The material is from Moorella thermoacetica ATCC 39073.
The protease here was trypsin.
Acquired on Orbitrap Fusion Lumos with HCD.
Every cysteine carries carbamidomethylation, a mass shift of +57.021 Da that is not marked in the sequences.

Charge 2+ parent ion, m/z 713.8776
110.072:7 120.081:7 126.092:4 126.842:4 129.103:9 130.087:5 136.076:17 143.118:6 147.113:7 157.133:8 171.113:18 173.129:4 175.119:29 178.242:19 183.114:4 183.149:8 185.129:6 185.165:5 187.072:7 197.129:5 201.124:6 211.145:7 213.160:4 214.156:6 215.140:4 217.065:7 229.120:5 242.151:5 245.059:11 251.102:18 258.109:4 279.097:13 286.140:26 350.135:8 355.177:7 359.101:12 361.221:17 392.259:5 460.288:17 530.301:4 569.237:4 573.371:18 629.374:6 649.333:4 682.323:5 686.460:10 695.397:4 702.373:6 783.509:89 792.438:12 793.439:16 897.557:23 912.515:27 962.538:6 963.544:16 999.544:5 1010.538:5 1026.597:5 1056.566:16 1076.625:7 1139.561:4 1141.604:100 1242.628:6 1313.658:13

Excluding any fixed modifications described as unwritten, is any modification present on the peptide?
Modifications to report: none.

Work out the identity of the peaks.
175.12 y1+, 912.52 y8+, 1056.57 y10+, 1313.66 y13+, 157.13 a2+, 185.13 b2+, 1242.63 y12+, 214.16 a3+, 702.37 y6+, 242.15 b3+, 999.54 y9+

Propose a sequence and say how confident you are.
#1 LAGEGSPLEVLADR | 90%

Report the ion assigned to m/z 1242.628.
m/z 1242.628, ion y12+, the last 12 residues (GEGSPLEVLADR), charge 1+.

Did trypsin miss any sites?
None.

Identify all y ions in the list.
y1, y6, y8, y9, y10, y12 and y13.